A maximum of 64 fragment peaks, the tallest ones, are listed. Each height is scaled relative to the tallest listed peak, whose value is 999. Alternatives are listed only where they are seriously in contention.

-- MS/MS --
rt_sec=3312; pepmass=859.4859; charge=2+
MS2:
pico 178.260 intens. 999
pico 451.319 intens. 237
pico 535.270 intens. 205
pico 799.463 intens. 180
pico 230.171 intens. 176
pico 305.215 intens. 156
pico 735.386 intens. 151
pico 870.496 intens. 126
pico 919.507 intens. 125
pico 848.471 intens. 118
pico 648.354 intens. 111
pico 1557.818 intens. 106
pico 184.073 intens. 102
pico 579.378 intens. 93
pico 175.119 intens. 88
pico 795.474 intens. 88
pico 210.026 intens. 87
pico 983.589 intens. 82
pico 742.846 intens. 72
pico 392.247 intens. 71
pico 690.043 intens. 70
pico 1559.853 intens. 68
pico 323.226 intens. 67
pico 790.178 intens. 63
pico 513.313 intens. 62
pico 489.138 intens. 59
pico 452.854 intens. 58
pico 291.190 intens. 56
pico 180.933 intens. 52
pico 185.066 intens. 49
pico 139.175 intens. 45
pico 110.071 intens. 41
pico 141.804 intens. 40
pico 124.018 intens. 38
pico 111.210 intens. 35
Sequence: [TMTpro]-DDLSLAGYQK[TMTpro] - 99%
Mods: a TMTpro tag on the N-terminus and a TMTpro tag on K10
Elemental formula: C64[13C]14H126N14[15N]4O24
Precursor mass error: +1.7 ppm
Explained intensity: 40%
Cleavages seen: 7 of 9
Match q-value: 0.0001
Organism: Mus musculus
Residues the ladder does not order: D1-D2, G7-Y8
What each peak is:
| m/z | ion |
|---|---|
| 451.32 | y1 |
| 579.38 | y2 |
| 799.46 | y4 |
| 870.50 | y5 |
| 983.59 | y6 |
| 535.27 | b2 |
| 648.35 | b3 |
| 735.39 | b4 |
| 848.47 | b5 |
| 919.51 | b6 |
| 392.25 | a1 |
| 305.22 | intact tag |

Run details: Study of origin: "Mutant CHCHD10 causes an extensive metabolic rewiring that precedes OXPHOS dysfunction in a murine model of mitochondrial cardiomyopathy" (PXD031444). The biological source of the sample is Mus musculus. The sample: material: heart. Protease for the digest: trypsin. Run on Orbitrap Fusion Lumos, fragmented with HCD.